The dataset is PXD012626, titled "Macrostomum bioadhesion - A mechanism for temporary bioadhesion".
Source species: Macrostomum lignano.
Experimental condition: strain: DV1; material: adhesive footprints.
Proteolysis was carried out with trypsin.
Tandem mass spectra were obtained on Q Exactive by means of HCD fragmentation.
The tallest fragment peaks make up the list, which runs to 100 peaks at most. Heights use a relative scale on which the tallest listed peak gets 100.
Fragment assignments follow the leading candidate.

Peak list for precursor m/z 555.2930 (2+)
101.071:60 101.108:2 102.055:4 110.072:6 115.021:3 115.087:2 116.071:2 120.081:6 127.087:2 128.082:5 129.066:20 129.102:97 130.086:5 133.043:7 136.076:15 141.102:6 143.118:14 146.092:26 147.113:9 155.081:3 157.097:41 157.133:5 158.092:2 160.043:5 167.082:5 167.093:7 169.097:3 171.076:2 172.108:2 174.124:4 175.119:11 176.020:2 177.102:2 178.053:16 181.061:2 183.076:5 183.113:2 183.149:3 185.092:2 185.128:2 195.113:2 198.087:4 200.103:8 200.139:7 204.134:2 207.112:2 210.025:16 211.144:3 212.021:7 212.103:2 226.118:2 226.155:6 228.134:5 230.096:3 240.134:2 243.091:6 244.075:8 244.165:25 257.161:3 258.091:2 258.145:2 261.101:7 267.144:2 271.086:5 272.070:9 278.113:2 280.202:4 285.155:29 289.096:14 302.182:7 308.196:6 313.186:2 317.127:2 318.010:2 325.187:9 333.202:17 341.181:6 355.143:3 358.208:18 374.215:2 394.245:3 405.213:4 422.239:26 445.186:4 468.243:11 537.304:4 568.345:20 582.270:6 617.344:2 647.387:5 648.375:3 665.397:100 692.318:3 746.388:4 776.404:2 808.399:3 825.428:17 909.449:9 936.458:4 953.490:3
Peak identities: [(147.113, "y1"), (244.165, "y2"), (358.208, "y3"), (568.345, "y5"), (665.397, "y6"), (333.202, "y6^2"), (825.428, "y7"), (953.490, "y8"), (157.097, "b2"), (285.155, "b3"), (445.186, "b4"), (130.086, "y1-NH3"), (226.155, "y2-H2O"), (341.181, "y3-NH3"), (648.375, "y6-NH3"), (808.399, "y7-NH3"), (936.458, "y8-NH3"), (267.144, "b3-H2O"), (129.102, "a2"), (257.161, "a3"), (183.149, "internal-PI-CO"), (195.113, "internal-PP"), (200.139, "internal-VQ-CO"), (211.144, "internal-PI"), (212.103, "internal-NP"), (228.134, "internal-VQ"), (230.096, "internal-C(cam)P-CO"), (258.091, "internal-C(cam)P"), (261.101, "internal-QC(cam)-CO"), (289.096, "internal-QC(cam)"), (308.196, "internal-PPI"), (325.187, "internal-PIN"), (355.143, "internal-C(cam)PP"), (422.239, "internal-PPIN"), (101.071, "imm(Q)"), (101.108, "imm(K)"), (133.043, "imm(C(cam))")]
ID: GVQC(cam)PPINPK (almost certain, 99%)
Molecular formula: C48H80N14O14S
Theoretical neutral mass: 1108.5699 Da
Error: +1.4 ppm
Matched intensity: 63%
Backbone bonds with an ion: 7 of 9
Precursor neutral mass: 1108.571 Da